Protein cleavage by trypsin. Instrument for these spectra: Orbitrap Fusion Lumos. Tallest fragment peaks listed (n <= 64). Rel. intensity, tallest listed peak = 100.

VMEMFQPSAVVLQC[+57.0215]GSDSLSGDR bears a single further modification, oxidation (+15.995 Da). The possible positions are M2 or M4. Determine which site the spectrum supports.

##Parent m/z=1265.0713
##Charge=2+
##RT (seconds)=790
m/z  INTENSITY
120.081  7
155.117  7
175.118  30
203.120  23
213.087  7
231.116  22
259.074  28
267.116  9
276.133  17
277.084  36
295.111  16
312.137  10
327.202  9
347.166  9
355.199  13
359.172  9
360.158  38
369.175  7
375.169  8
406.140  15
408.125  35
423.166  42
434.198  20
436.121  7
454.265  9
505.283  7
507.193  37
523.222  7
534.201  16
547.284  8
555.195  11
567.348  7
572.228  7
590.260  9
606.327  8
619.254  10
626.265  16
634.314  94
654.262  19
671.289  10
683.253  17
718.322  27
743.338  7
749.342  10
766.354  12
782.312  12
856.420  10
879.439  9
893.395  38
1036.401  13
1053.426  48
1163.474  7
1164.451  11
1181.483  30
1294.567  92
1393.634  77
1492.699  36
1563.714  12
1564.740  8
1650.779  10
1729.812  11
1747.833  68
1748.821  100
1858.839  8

Evidence: b2 at 231.116 and b3 at 360.158. Fits M4. Does not fit M2. Modification site M4, peptide VMEM[+15.9949]FQPSAVVLQC[+57.0215]GSDSLSGDR.

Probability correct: 99%
Peaks accounted for: 634.314 = y6, 1294.567 = y12, 1393.634 = y13, 1747.833 = y17, 1053.426 = y10, 423.166 = internal M[+15.9949]FQ, 360.158 = b3, 893.395 = y9, 507.193 = b4, 277.084 = internal EM[+15.9949], 1492.699 = y14, 408.125 = internal MEM[+15.9949], 1181.483 = y11, 175.118 = y1, 259.074 = internal EM[+15.9949]-H2O, 718.322 = b6-CH4SO, 203.120 = a2, 231.116 = b2, 434.198 = y4, 654.262 = b5, 276.133 = internal FQ, 626.265 = a5, 295.111 = internal M[+15.9949]F, 1036.401 = y10-NH3, 355.199 = internal PSAV, 1164.451 = y11-NH3, 555.195 = internal MEM[+15.9949]F, 1729.812 = y17-H2O, 1650.779 = y16, 749.342 = y7, 347.166 = y3, 267.116 = internal M[+15.9949]F-CO, 590.260 = b5-CH4SO, 454.265 = internal PSAVV, 547.284 = y5, 567.348 = internal PSAVVL, 120.081 = immonium F, 1163.474 = y11-H2O